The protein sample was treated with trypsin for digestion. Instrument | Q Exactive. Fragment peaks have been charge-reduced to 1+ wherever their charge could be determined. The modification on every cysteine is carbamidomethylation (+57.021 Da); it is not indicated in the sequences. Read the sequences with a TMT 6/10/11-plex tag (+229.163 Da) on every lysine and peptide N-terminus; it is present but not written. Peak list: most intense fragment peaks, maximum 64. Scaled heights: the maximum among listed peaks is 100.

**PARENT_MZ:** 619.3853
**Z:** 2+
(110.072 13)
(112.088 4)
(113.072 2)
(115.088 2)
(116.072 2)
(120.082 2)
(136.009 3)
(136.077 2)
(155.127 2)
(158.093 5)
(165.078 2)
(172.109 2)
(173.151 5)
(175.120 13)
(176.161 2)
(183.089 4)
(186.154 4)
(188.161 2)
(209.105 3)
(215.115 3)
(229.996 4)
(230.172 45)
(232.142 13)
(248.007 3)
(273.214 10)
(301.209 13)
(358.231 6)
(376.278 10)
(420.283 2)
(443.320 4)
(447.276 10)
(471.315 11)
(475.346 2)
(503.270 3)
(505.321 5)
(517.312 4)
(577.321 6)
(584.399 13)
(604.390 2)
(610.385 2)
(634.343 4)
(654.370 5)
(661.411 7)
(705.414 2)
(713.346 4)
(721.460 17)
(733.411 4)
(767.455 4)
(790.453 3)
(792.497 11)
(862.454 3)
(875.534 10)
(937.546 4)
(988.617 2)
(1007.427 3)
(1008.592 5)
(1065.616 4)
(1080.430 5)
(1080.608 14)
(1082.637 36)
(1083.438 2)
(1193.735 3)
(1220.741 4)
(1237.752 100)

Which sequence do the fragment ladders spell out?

Precursor neutral mass is 1236.756 Da (m/z 619.3853, charge state 2+).

y series from the C-terminal end, starting value H2O + H+ (19.018):
y1 175.120: +156.102 = R
y2 232.142: +57.022 = G
y 517.312: +285.170 = residues not identified by this step
y 654.370: +137.058 = H
y 767.455: +113.085 = L/I
Interval from the last y ion to the full peptide (MH+): 470.31 = a gap consistent with L/I + Q, after taking off the terminal +229.16

b ladder, read from the N-terminal end, beginning with a proton (1.007):
b1 301.209: +300.202 = A with the terminal +229.16
b2 358.231: +57.022 = G
b3 471.315: +113.084 = L/I
b4 584.399: +113.084 = L/I
b5 721.460: +137.061 = H
b6 792.497: +71.037 = A

b 792.497 plus y 232.142 differs from the neutral mass plus two protons by 214.13 = a gap consistent with L/I + T

Partial sequence: AGLLHA[214.13 Da]GR. L = Leu or Ile.

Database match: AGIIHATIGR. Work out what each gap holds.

Gap 214.13 -> TI (214.132)
The whole peptide comes to 1236.751 Da, against 1236.756 measured.

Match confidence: 99%
Peak annotations:
  110.072 immonium H
  112.088 immonium R-NH3
  158.093 y1-NH3+
  175.120 y1+
  215.115 y2-NH3+
  230.172 whole tag
  232.142 y2+
  273.214 a1+
  301.209 b1+
  358.231 b2+
  443.320 a3+
  447.276 b7++
  471.315 b3+
  517.312 y5+
  584.399 b4+
  610.385 p-H2O++
  654.370 y6+
  721.460 b5+
  767.455 y7+
  792.497 b6+
  875.534 b7-H2O+
  988.617 b8-H2O+